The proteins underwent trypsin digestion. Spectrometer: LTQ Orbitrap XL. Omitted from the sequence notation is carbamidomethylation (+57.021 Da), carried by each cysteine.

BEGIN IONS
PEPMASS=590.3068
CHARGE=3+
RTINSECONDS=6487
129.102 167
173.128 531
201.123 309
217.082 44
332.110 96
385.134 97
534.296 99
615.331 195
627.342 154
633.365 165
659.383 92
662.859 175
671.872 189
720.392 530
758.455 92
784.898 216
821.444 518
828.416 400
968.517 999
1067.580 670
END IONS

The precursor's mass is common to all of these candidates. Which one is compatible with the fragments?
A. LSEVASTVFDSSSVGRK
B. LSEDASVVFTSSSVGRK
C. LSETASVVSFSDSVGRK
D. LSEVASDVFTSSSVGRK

LSEDASVVFTSSSVGRK, labeled B. Ion matches (b and y): 5 for A, 11 for B, 4 for C and 9 for D.

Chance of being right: 99%
Interpreted peaks:
m/z 129.102: y1-H2O
m/z 173.128: a2
m/z 201.123: b2
m/z 217.082: internal-SE
m/z 332.110: internal-SED
m/z 534.296: y10(2+)
m/z 627.342: y12(2+)
m/z 633.365: y6
m/z 662.859: y13(2+)
m/z 720.392: y7
m/z 784.898: y15(2+)
m/z 821.444: y8
m/z 828.416: y16(2+)
m/z 968.517: y9
m/z 1067.580: y10